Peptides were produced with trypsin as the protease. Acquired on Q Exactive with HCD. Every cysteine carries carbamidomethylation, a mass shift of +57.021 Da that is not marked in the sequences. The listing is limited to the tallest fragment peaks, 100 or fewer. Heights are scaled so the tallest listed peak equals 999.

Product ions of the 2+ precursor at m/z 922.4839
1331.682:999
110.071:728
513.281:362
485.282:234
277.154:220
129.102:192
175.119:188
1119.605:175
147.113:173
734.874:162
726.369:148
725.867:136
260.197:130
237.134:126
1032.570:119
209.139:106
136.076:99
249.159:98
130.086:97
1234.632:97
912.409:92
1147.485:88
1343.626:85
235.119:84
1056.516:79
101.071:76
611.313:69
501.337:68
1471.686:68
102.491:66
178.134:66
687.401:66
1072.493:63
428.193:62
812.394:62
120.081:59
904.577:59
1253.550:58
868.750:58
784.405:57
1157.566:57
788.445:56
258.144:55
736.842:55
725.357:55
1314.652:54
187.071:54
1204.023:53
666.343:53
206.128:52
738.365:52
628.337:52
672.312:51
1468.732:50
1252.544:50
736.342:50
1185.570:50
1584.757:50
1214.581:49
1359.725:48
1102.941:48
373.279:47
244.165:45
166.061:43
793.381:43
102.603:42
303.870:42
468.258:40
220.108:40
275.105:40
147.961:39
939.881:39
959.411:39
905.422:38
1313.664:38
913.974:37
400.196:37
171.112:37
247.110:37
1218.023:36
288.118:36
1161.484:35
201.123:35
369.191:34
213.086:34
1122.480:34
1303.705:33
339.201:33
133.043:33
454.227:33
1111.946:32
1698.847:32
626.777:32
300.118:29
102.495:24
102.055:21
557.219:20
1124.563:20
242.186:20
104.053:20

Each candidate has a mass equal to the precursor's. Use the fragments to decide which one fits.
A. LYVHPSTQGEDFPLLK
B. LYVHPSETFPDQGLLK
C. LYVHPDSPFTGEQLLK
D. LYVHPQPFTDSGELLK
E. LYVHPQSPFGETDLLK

Which one? C, LYVHPDSPFTGEQLLK.

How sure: high, 99%
Explained peaks:
| m/z | ion |
|---|---|
| 147.113 | y1 |
| 260.197 | y2 |
| 373.279 | y3 |
| 501.337 | y4 |
| 687.401 | y6 |
| 788.445 | y7 |
| 468.258 | y8++ |
| 1032.570 | y9 |
| 1119.605 | y10 |
| 1234.632 | y11 |
| 1331.682 | y12 |
| 666.343 | y12++ |
| 1468.732 | y13 |
| 734.874 | y13++ |
| 784.405 | y14++ |
| 277.154 | b2 |
| 513.281 | b4 |
| 725.357 | b6 |
| 812.394 | b7 |
| 1056.516 | b9 |
| 1157.566 | b10 |
| 1214.581 | b11 |
| 1343.626 | b12 |
| 672.312 | b12++ |
| 1471.686 | b13 |
| 736.342 | b13++ |
| 1584.757 | b14 |
| 129.102 | y1-H2O |
| 130.086 | y1-NH3 |
| 242.186 | y2-H2O |
| 1313.664 | y12-H2O |
| 1314.652 | y12-NH3 |
| 725.867 | y13-H2O++ |
| 726.369 | y13-NH3++ |
| 249.159 | a2 |
| 485.282 | a4 |
| 913.974 | p-NH3++ |
| 187.071 | internal-GE |
| 209.139 | internal-VH-CO |
| 213.086 | internal-PD |
| 235.119 | internal-HP |
| 237.134 | internal-VH |
| 288.118 | internal-TGE |
| 300.118 | internal-PDS |
| 400.196 | internal-YVH |
| 101.071 | imm(Q) |
| 102.055 | imm(E) |
| 110.071 | imm(H) |
| 120.081 | imm(F) |
| 136.076 | imm(Y) |
| 736.842 | b13++ iso1 |